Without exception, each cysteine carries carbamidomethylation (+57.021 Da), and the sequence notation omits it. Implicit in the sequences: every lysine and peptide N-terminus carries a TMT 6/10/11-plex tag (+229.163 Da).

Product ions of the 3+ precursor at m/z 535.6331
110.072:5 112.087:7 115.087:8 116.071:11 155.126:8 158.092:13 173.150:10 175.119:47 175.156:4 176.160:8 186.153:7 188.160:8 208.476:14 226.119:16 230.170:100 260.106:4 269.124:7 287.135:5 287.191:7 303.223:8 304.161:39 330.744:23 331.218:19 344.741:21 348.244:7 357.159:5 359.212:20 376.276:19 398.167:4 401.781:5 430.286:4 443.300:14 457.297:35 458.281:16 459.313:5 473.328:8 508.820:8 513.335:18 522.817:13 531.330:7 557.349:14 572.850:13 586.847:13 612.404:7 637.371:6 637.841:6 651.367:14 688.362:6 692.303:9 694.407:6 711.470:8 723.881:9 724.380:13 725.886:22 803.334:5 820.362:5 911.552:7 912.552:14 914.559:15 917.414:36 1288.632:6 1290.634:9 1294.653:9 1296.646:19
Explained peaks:
ion	m/z
y(1)	175.119
y(2)	304.161
y(5)	692.303
y(6)	820.362
y(7)	917.414
y(8)^2	637.841
b(1)	331.218
b(2)^2	344.741
b(4)^2	457.297
b(5)^2	522.817
b(6)^2	586.847
b(7)^2	651.367
y(1)-NH3	158.092
y(2)-NH3	287.135
y(6)-NH3	803.334
a(1)	303.223
int. PQM	357.159
imm R-NH3	112.087
whole tag	230.170
Possible peptides: {"TKPQMQEER": "99%"}
Chemical formula: C62[13C]8H119N17[15N]2O21S
Mass error: +1.1 ppm
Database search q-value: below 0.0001
From protein: U5 small nuclear ribonucleoprotein 200 kDa helicase (SNRNP200, O75643)
Location: 59-67
Measured neutral mass: 1603.877 Da
Order not shown by the fragments: none

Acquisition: The biological material was derived from Homo sapiens. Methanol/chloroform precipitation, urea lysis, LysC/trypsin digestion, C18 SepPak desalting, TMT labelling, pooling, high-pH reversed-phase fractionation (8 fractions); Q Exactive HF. The protease here was trypsin. Recorded with HCD fragmentation (instrument: Q Exactive HF).